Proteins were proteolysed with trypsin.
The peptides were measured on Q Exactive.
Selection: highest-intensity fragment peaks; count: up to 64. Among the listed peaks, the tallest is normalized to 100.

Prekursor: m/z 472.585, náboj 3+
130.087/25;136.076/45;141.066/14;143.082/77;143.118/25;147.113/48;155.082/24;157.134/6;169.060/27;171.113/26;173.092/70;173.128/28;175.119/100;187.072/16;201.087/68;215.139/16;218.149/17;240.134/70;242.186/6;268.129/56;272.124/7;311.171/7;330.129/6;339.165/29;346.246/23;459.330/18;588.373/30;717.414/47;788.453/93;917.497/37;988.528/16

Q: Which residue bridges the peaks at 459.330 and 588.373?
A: Observed difference: 129.043. Matching residue: glutamate (E). Residue mass: 129.043.

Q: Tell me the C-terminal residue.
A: Lysine, written K.

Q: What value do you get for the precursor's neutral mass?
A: Neutral mass: 1414.733 Da; formula: (m/z − 1.00728) × 3.

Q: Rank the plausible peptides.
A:
1) EGVAAAEAEELKAK [secure]

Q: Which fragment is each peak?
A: 130.087 -> y1-NH3+; 143.082 -> internal-AA; 143.118 -> internal-VA-CO; 147.113 -> y1+; 169.060 -> b2-H2O+; 171.113 -> internal-VA; 173.092 -> internal-AE-CO; 187.072 -> b2+; 201.087 -> internal-AE; 218.149 -> y2+; 242.186 -> internal-LK; 268.129 -> b3-H2O+; 272.124 -> internal-AAE; 330.129 -> internal-EAE; 339.165 -> b4-H2O+; 346.246 -> y3+; 459.330 -> y4+; 588.373 -> y5+; 717.414 -> y6+; 788.453 -> y7+; 917.497 -> y8+; 988.528 -> y9+

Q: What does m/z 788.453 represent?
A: m/z 788.453: y7+, the last 7 residues (AEELKAK), charge 1+.

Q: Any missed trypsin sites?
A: 1, located after K12.

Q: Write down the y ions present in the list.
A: y1, y2, y3, y4, y5, y6, y7, y8 and y9.